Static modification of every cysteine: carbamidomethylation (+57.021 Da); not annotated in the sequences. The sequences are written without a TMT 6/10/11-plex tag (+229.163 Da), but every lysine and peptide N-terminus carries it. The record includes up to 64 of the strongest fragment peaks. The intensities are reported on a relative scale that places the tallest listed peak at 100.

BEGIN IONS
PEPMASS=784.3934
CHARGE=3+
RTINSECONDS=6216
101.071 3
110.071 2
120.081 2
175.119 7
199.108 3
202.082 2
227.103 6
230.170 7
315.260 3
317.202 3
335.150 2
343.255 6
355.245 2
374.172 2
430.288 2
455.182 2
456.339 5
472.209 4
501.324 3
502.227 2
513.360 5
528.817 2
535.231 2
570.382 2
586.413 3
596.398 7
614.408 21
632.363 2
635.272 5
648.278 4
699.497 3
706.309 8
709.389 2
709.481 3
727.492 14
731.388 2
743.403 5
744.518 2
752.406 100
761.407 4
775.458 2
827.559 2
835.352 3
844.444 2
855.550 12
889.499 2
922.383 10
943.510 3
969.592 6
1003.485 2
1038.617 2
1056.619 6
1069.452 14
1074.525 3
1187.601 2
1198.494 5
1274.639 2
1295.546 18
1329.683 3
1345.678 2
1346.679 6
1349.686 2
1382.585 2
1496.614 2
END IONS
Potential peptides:
* IIGTLQNSPEFSEAYHCR	high
Calculated monoisotopic mass: 2350.1579 Da
Mass error: +0.2 ppm
Explained intensity: 56%
Bond coverage: 17 of 17
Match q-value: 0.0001
Protein match: Neprilysin (MME, A0ABI7WS94)
Taxon: Felis catus
Order taken from the database: none
Ions assigned: 101.071 = Imm-Q; 110.071 = Imm-H; 120.081 = Imm-F; 175.119 = y1; 199.108 = PE-CO internal; 202.082 = NS internal; 227.103 = PE internal; 230.170 = intact tag; 315.260 = a1; 335.150 = y2; 343.255 = b1; 374.172 = PEF internal; 455.182 = y3-NH3; 456.339 = b2; 472.209 = y3; 513.360 = b3; 535.231 = y8^2+; 586.413 = a4; 596.398 = b4-H2O; 614.408 = b4; 635.272 = y4; 648.278 = y10^2+; 699.497 = a5; 706.309 = y5; 709.481 = b5-H2O; 727.492 = b5; 827.559 = a6; 835.352 = y6; 855.550 = b6; 922.383 = y7; 969.592 = b7; 1038.617 = b8-H2O; 1056.619 = b8; 1069.452 = y8; 1198.494 = y9; 1295.546 = y10; 1382.585 = y11; 1496.614 = y12

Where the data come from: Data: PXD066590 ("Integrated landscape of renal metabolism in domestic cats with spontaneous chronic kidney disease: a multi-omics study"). Source organism: Felis catus. Conditions of this sample: material: kidney medulla. Enzymatic digestion was performed using trypsin. Note that the instrument was Orbitrap Fusion Lumos.